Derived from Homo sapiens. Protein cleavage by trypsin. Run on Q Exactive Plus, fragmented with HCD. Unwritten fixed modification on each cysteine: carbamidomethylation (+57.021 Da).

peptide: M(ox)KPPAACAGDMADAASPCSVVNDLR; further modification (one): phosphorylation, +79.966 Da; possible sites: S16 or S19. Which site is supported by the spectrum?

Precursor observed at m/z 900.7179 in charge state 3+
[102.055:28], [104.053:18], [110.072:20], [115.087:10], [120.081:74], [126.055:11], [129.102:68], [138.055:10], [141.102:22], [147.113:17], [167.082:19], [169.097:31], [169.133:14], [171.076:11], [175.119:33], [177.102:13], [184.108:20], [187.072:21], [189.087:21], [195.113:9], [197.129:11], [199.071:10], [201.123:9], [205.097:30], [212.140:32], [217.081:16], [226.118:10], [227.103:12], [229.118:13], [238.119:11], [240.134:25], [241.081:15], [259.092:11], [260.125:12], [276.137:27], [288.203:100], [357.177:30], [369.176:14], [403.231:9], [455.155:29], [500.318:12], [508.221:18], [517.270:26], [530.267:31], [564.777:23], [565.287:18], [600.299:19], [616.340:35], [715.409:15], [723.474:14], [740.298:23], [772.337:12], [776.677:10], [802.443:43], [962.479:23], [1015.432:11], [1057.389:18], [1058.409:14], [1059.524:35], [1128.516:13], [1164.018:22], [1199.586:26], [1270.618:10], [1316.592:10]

A modification at S16 accounts for y9++ at 530.267, y7+ at 802.443 and y9+ at 1059.524, whereas one at S19 does not. The answer is S16, corresponding to M(ox)KPPAACAGDMADAAS(ph)PCSVVNDLR.

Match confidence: 0.99
What each peak is: 104.053 (Imm-M), 175.119 (y1+), 212.140 (b2-CH4SO+), 240.134 (PAA internal), 276.137 (b2+), 288.203 (y2+), 403.231 (y3+), 508.221 (b10++), 517.270 (y4+), 530.267 (y9++), 564.777 (y10-H3PO4++), 600.299 (y11-H3PO4++), 616.340 (y5+), 715.409 (y6+), 802.443 (y7+), 962.479 (y8+), 1015.432 (b10+), 1059.524 (y9+), 1164.018 (y23-H3PO4++), 1199.586 (y11-H3PO4+), 1270.618 (y12-H3PO4+)